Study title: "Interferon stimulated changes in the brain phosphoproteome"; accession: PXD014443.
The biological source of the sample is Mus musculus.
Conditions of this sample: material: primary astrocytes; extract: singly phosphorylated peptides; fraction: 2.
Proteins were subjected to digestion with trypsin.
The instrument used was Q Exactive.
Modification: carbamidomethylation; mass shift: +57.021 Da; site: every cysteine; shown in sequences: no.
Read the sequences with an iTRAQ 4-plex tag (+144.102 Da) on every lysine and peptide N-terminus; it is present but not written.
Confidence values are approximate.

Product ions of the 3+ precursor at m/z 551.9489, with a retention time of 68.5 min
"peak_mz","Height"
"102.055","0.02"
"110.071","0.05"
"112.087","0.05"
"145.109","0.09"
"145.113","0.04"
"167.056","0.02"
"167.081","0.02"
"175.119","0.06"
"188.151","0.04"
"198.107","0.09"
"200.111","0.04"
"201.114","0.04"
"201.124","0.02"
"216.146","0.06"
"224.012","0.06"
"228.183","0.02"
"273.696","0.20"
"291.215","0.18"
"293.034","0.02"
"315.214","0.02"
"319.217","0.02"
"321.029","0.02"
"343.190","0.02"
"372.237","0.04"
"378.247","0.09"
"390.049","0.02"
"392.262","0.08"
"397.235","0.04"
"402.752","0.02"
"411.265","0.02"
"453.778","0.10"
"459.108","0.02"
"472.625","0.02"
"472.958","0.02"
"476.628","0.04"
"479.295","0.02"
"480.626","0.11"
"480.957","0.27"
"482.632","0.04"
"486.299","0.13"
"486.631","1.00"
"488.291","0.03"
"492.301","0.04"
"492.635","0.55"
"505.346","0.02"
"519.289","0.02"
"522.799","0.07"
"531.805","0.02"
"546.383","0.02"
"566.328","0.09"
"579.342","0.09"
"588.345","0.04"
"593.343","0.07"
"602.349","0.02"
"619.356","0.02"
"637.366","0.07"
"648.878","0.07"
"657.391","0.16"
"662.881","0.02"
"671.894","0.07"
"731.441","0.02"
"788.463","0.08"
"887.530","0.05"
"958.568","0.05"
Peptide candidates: {"RLS[Phospho]S[Phospho]LRASTSK": "90%"}
Elemental formula: C57[13C]6H118N20[15N]2O25P2; Bond coverage: 7 of 10; Taxon: Mus musculus; Measured neutral mass: 1652.825 Da
Explained peaks: 291.215 (y1) | 378.247 (y2) | 479.295 (y3) | 566.328 (y4) | 637.366 (y5) | 397.235 (y6++) | 453.778 (y7++) | 619.356 (y5-H2O) | 488.291 (y8-H3PO4++) | 519.289 (precursor-H3PO4+++) | 112.087 (immonium R-NH3) | 145.109 (tag ion)